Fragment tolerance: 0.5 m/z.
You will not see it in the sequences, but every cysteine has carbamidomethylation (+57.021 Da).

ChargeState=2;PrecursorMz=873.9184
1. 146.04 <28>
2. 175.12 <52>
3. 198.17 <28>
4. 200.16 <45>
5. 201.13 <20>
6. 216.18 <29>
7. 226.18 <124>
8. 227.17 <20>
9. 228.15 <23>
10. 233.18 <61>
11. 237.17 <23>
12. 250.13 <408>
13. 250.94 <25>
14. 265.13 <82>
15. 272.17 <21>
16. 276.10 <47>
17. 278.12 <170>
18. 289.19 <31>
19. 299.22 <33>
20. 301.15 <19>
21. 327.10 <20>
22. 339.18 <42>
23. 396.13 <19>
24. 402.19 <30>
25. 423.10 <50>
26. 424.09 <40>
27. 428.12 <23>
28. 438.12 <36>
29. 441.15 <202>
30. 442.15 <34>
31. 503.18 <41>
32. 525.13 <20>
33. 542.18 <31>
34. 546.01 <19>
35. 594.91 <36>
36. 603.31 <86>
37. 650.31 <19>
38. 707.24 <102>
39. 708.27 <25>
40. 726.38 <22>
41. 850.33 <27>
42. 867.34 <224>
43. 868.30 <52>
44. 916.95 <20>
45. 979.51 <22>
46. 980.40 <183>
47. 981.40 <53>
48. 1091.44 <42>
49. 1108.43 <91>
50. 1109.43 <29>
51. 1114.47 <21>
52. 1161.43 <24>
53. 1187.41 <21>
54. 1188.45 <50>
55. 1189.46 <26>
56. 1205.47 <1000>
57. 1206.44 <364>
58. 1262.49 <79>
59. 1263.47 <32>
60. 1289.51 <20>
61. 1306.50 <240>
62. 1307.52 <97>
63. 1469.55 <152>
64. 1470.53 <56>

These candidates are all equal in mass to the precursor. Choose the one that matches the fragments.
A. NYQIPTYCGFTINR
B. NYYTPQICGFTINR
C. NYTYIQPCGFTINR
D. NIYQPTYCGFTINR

NYYTPQICGFTINR, labeled B. The matched b and y ions number 9 for A, 16 for B, 12 for C and 8 for D.

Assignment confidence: firm
Fragment annotation:
175.12 → y1
250.13 → a2
278.12 → b2
289.19 → y2
402.19 → y3
423.10 → b3-H2O
441.15 → b3
442.15 → b3 isotope
503.18 → y4
525.13 → b4-NH3
542.18 → b4
603.31 → y10 2+
650.31 → y5
707.24 → y6
708.27 → y6 isotope
850.33 → y7-NH3
867.34 → y7
868.30 → y7 isotope
980.40 → y8
981.40 → y8 isotope
1091.44 → y9-NH3
1108.43 → y9
1109.43 → y9 isotope
1187.41 → y10-H2O
1188.45 → y10-NH3
1189.46 → y10-NH3 isotope
1205.47 → y10
1206.44 → y10 isotope
1289.51 → y11-NH3
1306.50 → y11
1307.52 → y11 isotope
1469.55 → y12
1470.53 → y12 isotope